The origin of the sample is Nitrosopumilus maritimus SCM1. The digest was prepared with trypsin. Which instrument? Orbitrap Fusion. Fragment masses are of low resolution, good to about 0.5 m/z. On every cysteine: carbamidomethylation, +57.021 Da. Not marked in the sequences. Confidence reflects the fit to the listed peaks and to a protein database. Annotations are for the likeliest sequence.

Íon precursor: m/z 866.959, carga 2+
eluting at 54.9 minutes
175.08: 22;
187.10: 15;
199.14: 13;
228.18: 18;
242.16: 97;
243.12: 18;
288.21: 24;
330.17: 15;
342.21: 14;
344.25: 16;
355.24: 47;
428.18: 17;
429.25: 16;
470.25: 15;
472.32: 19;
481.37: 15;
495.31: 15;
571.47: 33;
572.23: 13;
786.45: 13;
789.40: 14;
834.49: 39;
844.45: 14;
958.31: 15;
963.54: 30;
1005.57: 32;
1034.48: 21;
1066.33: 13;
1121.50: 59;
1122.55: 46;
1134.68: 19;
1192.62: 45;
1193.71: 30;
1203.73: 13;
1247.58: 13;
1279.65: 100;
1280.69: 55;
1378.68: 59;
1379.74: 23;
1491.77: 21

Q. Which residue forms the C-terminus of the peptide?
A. R (arginine).

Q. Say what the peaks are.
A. 175.08 -> y1 +R, 288.21 -> y2 +L, 834.49 -> y7, 963.54 -> y8 +E, 1034.48 -> y9 +A, 1121.50 -> y10 +S, 1192.62 -> y11 +A, 1279.65 -> y12 +S, 1378.68 -> y13 +V, 1491.77 -> y14 +I, 242.16 -> b2 +LQ, 355.24 -> b3 +I, 1122.55 -> y10 M+1, 1193.71 -> y11 M+1, 1280.69 -> y12 M+1, 1379.74 -> y13 M+1

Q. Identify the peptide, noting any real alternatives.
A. {"LQIVSASAEAACMILR": "99%"}

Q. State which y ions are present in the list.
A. y1, y2, y7, y8, y9, y10, y11, y12, y13 and y14.

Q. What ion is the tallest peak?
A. It is y12 at m/z 1279.65: the last 12 residues (SASAEAACMILR), charge 1+.

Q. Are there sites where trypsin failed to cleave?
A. No missed sites.